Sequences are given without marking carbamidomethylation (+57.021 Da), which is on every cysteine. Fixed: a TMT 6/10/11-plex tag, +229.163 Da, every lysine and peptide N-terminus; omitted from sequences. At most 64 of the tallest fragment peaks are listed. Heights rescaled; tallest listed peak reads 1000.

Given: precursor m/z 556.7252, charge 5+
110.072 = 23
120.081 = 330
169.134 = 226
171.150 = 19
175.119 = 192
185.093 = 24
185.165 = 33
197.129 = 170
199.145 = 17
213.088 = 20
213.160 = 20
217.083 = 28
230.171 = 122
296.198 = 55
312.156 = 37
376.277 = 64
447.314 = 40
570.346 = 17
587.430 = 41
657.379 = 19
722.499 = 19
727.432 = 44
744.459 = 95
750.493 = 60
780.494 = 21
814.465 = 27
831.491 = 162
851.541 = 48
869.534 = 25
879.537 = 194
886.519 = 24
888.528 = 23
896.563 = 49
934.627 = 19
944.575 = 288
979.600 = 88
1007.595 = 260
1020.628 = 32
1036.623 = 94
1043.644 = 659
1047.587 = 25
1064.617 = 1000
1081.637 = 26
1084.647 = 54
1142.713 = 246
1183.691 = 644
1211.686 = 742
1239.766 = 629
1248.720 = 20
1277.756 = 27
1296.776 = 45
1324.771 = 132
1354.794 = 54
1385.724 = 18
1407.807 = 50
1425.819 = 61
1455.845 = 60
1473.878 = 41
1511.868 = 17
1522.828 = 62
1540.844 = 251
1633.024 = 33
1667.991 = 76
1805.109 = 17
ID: KYEQGFITDPVVLSPKDR (0.99)
Calculated monoisotopic mass: 2778.5889 Da | Mass error: +0.3 ppm | Explained intensity: 92% | Bond coverage: 15 of 17 | Protein: Inosine-5'-monophosphate dehydrogenase 2 (IMPDH2, P12268) | Species: Homo sapiens
Labelled peaks: 120.081 -> imm. F, 169.134 -> internal PV-CO, 171.150 -> internal VV-CO, 175.119 -> y1, 185.093 -> internal SP, 185.165 -> internal VL-CO, 197.129 -> internal PV, 199.145 -> internal VV, 213.088 -> internal DP, 213.160 -> internal VL, 217.083 -> internal TD, 230.171 -> cleaved tag, 296.198 -> internal PVV, 312.156 -> internal DPV, 570.346 -> internal PKD, 587.430 -> b1, 657.379 -> internal SPKD, 722.499 -> a2, 727.432 -> y4-NH3, 744.459 -> y4, 750.493 -> b2, 814.465 -> y5-NH3, 831.491 -> y5, 851.541 -> a3, 879.537 -> b3, 944.575 -> y6, 979.600 -> a4, 1007.595 -> b4, 1036.623 -> a5, 1043.644 -> y7, 1047.587 -> b5-NH3, 1064.617 -> b5, 1142.713 -> y8, 1183.691 -> a6, 1211.686 -> b6, 1239.766 -> y9, 1296.776 -> a7, 1324.771 -> b7, 1354.794 -> y10, 1407.807 -> b8-H2O, 1425.819 -> b8, 1455.845 -> y11, 1522.828 -> b9-H2O, 1540.844 -> b9

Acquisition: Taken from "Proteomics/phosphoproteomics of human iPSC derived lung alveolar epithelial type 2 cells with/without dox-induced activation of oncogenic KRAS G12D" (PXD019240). Organism of origin: Homo sapiens. Tryptic digestion, TMT 10-plex labelling of eight samples, pooling, basic reversed-phase HPLC into 12 fractions; each fraction analysed directly for proteome and after phosphopeptide enrichment; HCD on Q Exactive HF-X; MaxQuant/Andromeda peak lists. The protein sample was treated with trypsin for digestion. MS/MS acquired on Q Exactive HF-X. The peak lists were processed by MaxQuant, which moves fragments of known charge to their 1+ m/z.